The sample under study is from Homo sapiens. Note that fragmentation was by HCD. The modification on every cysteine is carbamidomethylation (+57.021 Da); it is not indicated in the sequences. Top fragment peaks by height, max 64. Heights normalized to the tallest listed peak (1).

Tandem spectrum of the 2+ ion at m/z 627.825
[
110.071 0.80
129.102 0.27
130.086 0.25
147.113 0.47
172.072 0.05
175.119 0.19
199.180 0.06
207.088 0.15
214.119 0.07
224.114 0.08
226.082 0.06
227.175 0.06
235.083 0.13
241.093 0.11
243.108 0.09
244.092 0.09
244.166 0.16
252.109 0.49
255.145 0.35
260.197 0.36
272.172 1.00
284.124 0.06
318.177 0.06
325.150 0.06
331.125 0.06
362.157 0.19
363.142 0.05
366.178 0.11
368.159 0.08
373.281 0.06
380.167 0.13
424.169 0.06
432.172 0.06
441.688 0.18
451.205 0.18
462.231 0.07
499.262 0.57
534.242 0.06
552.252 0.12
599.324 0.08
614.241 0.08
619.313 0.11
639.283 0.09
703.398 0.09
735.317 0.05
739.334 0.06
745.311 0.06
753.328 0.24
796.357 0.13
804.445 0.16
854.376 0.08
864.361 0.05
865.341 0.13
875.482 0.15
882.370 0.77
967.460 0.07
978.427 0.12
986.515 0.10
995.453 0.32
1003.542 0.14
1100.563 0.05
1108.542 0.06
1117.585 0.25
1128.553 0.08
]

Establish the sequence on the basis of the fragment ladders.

The neutral mass calculated from the precursor m/z 627.825 and charge 2+ is 1253.635 Da.

The y ions, taken from the C-terminus, build up from water plus a proton (19.018):
y1 147.113: +128.095 = K
y2 260.197: +113.084 = L/I
y3 373.281: +113.084 = L/I
y? 703.398: +330.117 = a gap that this step does not resolve
y? 804.445: +101.047 = T
y? 875.482: +71.037 = A
y? 1003.542: +128.060 = Q
y? 1117.585: +114.043 = N
Taking the last y ion from MH+ leaves 137.06 = H

b series, N-terminal residue first, counted from a proton (1.007):
b2 252.109: +251.102 = a gap, perhaps H + N
b3 380.167: +128.058 = Q
b4 451.205: +71.038 = A
b5 552.252: +101.047 = T
b6 639.283: +87.031 = S
b7 753.328: +114.045 = N
b8 882.370: +129.042 = E
b9 995.453: +113.083 = L/I
b10 1108.542: +113.089 = L/I
Remaining mass between the last b ion and MH+ - H2O: 128.09 = K

Record: peptide HNQATSNEIIK, matched; mass 1253.636 Da, calculated. The steps do not tell L from I, so the letters chosen there are not shown by the ladders.

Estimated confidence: secure, 99%
Labelled peaks: Imm-H (110.071), y1-H2O (129.102), y1-NH3 (130.086), y1 (147.113), internal-II-CO (199.180), a2 (224.114), internal-NE-H2O (226.082), internal-II (227.175), b2-NH3 (235.083), internal-NQ (243.108), internal-NE (244.092), b2 (252.109), y2 (260.197), internal-SNE (331.125), b3-H2O (362.157), b3-NH3 (363.142), b7-H2O++ (368.159), y3 (373.281), b3 (380.167), internal-TSNE (432.172), b8++ (441.688), b4 (451.205), b5-H2O (534.242), b5 (552.252), precursor-NH3++ (619.313), b6 (639.283), y6 (703.398), b7-H2O (735.317), b7 (753.328), y7 (804.445), a8 (854.376), b8-H2O (864.361), b8-NH3 (865.341), y8 (875.482), b8 (882.370), a9 (967.460), b9-NH3 (978.427), y9-NH3 (986.515), b9 (995.453), y9 (1003.542), y10-NH3 (1100.563), b10 (1108.542), y10 (1117.585)